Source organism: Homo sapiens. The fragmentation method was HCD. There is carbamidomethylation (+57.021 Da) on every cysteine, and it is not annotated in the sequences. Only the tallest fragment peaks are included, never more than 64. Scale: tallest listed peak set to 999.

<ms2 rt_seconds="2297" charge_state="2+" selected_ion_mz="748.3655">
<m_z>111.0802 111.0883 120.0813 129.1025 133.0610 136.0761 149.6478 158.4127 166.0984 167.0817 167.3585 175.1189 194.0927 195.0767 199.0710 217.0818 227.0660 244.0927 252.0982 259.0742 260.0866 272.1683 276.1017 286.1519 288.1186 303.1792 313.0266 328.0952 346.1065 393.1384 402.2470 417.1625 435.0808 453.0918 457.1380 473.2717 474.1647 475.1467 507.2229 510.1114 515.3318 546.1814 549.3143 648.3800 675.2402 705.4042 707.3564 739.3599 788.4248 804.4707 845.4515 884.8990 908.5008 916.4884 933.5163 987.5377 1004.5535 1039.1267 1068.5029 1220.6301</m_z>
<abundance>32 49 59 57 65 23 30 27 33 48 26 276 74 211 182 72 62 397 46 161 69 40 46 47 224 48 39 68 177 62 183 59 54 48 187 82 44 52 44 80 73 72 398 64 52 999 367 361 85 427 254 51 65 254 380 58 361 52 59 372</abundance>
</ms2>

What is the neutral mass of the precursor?
1494.716 Da. Working: subtract the proton mass 1.00728 from the m/z, then multiply by 2.

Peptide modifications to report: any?
Yes, specifically oxidation on M2.

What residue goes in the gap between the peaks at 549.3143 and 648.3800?
The spacing comes out at 99.0657. That corresponds to valine (V), residue mass 99.0684.

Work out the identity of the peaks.
y(1): 175.12
y(2): 303.18
y(3): 402.25
y(4): 549.31
y(5): 648.38
y(6): 705.40
y(7): 804.47
y(8): 933.52
y(9): 1004.55
y(11): 1220.63
b(2): 276.10
y(2)-NH3: 286.15
y(8)-NH3: 916.49
b(2)-NH3: 259.07
b(3)-NH3: 346.11
b(4)-H2O: 474.16
b(4)-NH3: 475.15
b(5)-NH3: 546.18
parent-H2O 2+: 739.36
internal SE-H2O: 199.07
internal SE: 217.08
internal SEA: 288.12
internal SEAE: 417.16
Imm-F: 120.08

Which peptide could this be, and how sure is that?
QM[+15.9949]SEAEVGVFVQR
Probability: 0.99

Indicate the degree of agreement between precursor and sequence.
Against the calculated m/z of 748.3641, the error is +1.8 ppm.

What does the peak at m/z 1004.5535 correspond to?
Peak at m/z 1004.5535, assigned y(9): the last 9 residues (AEVGVFVQR), charge 1+.

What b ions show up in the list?
b2.

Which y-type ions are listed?
y1, y2, y3, y4, y5, y6, y7, y8, y9 and y11.